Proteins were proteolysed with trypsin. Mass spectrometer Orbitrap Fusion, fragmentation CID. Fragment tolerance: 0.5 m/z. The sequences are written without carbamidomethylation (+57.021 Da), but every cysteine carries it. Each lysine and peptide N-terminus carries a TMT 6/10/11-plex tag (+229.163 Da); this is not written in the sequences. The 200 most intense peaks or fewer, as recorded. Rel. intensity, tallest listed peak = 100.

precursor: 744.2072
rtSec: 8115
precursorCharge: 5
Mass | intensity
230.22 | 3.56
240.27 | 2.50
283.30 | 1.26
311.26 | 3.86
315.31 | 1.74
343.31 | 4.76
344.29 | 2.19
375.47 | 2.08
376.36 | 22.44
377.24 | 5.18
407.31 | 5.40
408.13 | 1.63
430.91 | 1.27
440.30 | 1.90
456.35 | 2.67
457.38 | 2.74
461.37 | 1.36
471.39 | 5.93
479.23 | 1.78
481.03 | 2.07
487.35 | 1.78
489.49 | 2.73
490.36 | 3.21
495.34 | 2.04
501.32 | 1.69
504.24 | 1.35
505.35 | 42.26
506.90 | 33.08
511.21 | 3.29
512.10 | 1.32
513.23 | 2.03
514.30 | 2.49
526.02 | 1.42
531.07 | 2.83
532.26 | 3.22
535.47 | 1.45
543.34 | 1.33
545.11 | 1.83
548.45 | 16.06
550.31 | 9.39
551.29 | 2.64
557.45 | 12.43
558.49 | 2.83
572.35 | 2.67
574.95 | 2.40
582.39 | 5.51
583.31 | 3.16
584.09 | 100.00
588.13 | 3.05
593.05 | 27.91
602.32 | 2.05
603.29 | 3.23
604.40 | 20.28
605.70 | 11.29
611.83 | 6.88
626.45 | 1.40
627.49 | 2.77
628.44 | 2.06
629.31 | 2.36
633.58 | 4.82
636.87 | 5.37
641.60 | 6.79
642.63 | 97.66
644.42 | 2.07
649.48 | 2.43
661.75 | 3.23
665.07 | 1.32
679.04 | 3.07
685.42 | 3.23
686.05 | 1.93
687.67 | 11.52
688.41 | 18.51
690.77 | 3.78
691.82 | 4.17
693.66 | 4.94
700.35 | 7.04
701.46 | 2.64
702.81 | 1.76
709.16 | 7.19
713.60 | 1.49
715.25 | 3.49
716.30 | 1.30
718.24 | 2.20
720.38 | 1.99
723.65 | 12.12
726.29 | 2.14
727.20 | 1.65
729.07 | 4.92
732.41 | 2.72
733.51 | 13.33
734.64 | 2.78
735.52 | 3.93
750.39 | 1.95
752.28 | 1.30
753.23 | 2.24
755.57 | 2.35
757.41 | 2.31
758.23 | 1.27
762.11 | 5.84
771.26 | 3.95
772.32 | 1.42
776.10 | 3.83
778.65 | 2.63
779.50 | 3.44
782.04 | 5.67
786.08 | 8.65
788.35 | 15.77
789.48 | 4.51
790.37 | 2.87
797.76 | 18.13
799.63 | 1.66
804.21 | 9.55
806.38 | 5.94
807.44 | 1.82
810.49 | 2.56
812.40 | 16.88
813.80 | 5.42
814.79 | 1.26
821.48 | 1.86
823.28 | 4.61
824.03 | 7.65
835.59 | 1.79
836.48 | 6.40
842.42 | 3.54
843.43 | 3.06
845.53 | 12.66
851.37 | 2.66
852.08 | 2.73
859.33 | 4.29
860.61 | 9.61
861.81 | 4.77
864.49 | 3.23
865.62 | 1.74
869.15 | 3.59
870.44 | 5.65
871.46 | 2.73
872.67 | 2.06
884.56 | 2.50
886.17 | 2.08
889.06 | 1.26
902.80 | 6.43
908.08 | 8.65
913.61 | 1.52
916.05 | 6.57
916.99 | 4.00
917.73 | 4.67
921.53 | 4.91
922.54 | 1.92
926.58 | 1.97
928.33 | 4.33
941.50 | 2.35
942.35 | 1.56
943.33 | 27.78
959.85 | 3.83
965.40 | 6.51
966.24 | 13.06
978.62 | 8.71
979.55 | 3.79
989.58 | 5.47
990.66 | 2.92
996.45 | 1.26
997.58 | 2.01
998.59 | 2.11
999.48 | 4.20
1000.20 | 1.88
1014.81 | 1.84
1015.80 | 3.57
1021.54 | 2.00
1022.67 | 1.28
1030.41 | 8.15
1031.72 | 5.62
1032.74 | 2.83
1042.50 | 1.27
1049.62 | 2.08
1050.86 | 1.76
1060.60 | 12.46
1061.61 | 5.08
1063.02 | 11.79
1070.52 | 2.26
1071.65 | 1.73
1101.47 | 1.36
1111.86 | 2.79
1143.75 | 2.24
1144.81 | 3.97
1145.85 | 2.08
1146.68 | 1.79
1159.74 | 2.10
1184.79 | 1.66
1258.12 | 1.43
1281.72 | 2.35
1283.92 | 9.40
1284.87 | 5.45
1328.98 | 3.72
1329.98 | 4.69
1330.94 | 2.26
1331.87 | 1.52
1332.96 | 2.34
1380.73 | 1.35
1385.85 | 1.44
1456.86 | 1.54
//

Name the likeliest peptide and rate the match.
SALAQLQATAVPAAAPAAPAAAEAPEVAGGMEVEK (0.99)

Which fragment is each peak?
* 376.36 = y1
* 505.35 = y2
* 604.40 = y3
* 733.51 = y4
* 864.49 = y5
* 921.53 = y6
* 978.62 = y7
* 1049.62 = y8
* 723.65 = y12 2+
* 943.33 = y17 2+
* 572.35 = b4
* 506.90 = b8 2+
* 557.45 = b9 2+
* 593.05 = b10 2+
* 1283.92 = b11
* 642.63 = b11 2+
* 797.76 = b15 2+
* 584.09 = b10-H2O 2+
* 908.08 = b18-H2O 2+
* 1063.02 = y20 2+ or b22-H2O 2+
* 377.24 = y1 M+1
* 734.64 = y4 M+1
* 865.62 = y5 M+1
* 922.54 = y6 M+1
* 979.55 = y7 M+1
* 1284.87 = b11 M+1

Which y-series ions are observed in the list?
y1, y2, y3, y4, y5, y6, y7, y8, y12 and y17.

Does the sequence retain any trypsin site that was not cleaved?
None were missed.